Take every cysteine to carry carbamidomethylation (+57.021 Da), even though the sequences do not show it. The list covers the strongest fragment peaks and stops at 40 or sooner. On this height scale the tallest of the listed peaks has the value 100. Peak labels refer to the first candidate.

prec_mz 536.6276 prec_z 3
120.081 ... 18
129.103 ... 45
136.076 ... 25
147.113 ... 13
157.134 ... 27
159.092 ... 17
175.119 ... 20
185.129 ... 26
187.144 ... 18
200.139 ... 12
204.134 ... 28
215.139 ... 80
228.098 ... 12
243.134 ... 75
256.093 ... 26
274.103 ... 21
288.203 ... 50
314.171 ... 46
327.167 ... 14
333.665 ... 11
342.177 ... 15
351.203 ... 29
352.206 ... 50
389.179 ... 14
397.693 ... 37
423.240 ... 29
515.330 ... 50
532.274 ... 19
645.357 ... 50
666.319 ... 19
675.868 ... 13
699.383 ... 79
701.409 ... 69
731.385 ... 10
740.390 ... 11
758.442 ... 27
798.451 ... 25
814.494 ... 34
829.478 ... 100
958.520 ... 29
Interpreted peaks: y1 +R 175.119, y5 515.330, y6 +W 701.409, y7 +L 814.494, y12^2 675.868, y13^2 +E 740.390, b6 666.319, b6^2 333.665, b7^2 +Q 397.693, y13-H2O^2 731.385, b7-NH3^2 389.179, imm W 159.092
Suggested sequence: KEVGDHQLWGLLGR (0.99)
Mods: none
Chemical formula: C72H114N22O20
Explained intensity: 24%
Protein match: Curli production assembly/transport component CsgG (GPY51_09295, A0A6L9JIJ9)
Protein positions: 129-142
Taxon: Photorhabdus laumondii
Order not shown by the fragments: V3-H6, G10-G13
Further peaks fit a co-eluting peptide: IEAIIEDIR/2 at m/z 536.31, with b2 243.134, y2 288.203, b3 314.171, y4 532.274, y5 645.357, y6 758.442, y7 829.478, y8 958.520

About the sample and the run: Species: Photorhabdus laumondii. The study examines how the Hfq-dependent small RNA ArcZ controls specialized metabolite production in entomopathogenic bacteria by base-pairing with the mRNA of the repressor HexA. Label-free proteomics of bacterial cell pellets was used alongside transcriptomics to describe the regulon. Proteins were proteolysed with trypsin. Tandem mass spectra were obtained on Q Exactive.